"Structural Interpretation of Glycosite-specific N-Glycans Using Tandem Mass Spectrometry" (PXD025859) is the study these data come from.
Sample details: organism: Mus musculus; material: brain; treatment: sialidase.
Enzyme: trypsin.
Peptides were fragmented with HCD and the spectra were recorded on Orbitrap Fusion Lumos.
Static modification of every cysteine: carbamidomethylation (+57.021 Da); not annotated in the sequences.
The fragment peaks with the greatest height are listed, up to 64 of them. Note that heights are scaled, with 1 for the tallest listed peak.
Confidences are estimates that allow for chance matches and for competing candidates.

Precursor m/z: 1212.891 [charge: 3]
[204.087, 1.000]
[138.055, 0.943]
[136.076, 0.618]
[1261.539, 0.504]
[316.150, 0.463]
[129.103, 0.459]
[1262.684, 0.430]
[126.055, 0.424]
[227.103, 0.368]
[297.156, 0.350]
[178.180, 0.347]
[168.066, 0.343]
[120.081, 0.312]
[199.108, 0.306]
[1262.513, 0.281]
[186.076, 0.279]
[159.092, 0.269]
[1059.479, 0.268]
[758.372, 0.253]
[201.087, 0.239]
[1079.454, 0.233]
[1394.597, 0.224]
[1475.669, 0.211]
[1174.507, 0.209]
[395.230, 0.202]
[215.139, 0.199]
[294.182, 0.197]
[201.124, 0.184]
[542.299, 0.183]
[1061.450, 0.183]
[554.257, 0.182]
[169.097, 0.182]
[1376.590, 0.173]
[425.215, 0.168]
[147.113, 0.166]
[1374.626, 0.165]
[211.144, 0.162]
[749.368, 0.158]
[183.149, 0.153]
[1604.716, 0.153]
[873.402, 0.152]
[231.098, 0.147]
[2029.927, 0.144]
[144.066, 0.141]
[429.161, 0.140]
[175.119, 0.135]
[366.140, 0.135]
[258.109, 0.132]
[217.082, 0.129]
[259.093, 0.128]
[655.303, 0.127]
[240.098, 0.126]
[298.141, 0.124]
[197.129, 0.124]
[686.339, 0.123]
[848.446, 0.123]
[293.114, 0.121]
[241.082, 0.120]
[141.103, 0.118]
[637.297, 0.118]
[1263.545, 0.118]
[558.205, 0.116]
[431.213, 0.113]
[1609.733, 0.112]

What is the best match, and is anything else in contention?
EALKDEYDDLSDLTPAQQETLSDWDSQ(deam)FTFK
Estimated confidence: 0.95

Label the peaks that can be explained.
120.081	immonium F
129.103	y1-H2O
136.076	immonium Y
147.113	y1
159.092	immonium W
201.087	b2
294.182	y2
297.156	internal-PAQ
298.141	internal-DLS-H2O
316.150	internal-DLS
395.230	y3
425.215	internal-PAQQ
431.213	internal-ETLS
542.299	y4
554.257	internal-PAQQE
655.303	internal-PAQQET
686.339	b6
758.372	y6
873.402	y7
1059.479	y8
1061.450	b9-H2O
1079.454	b9
1174.507	y9
1261.539	y10
1374.626	y11
1376.590	b12-H2O
1394.597	b12
1475.669	y12
1604.716	y13

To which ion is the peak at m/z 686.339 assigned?
The m/z 686.339 peak is b6, meaning the first 6 residues (EALKDE), charge 1+.

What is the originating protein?
Membrane-associated progesterone receptor component 1 (PGRMC1, Q17QC0, Bos taurus), residues 132 to 162; it is shared, with other genes numbering 2.

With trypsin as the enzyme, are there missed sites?
1, C-terminal to K4.

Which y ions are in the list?
y1, y2, y3, y4, y6, y7, y8, y9, y10, y11, y12 and y13.